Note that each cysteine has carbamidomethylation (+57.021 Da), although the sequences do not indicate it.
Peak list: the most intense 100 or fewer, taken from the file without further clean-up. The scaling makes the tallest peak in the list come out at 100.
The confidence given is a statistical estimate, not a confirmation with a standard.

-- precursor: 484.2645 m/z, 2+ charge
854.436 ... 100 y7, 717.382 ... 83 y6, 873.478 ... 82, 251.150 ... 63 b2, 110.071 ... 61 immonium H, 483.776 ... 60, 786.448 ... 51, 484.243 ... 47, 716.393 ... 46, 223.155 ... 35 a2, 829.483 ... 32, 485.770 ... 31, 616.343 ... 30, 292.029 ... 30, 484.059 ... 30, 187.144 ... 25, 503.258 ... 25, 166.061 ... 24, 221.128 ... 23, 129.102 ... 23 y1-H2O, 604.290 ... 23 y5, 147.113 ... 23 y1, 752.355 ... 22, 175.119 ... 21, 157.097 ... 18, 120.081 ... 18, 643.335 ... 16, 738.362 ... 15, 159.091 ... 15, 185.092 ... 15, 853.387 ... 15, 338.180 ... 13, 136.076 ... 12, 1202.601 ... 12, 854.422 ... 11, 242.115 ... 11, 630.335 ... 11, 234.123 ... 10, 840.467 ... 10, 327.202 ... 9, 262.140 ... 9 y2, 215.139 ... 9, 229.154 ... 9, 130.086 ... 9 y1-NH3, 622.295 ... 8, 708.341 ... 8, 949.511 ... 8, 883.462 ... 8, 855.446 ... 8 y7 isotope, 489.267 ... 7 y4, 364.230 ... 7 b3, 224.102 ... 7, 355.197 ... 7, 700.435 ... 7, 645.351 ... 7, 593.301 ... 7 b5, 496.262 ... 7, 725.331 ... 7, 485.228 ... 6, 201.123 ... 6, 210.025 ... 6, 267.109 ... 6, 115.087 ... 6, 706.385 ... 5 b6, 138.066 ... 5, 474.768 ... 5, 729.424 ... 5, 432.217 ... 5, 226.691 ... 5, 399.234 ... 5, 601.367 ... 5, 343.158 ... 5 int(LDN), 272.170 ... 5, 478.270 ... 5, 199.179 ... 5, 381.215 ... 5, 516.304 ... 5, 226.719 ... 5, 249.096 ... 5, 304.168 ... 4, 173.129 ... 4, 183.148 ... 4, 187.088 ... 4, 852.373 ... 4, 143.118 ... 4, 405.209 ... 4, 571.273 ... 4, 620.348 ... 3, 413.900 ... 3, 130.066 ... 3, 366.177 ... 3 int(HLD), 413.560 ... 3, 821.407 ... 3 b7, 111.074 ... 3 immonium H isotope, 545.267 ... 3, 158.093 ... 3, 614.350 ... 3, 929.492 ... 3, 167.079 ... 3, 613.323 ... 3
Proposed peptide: IHLDNLDK, probability 99%
PTMs: none; Calculated mass: 966.5134 Da; Precursor mass error: +1.0 ppm; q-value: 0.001; Protein match: Midasin (MDN1, Q9NU22); Location: 471-478; Organism: Homo sapiens; Order not shown by the fragments: none

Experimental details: The sample under study is from Homo sapiens. The sample: material: cell lysate immunoprecipitate; genotype: USP20-Flag overexpression; treatment: anti-Flag (USP20-Flag) pull-down. enzyme=trypsin. Acquisition instrument: Orbitrap Exploris 480. Where isotope peaks gave a fragment's charge, it was converted to its singly charged m/z.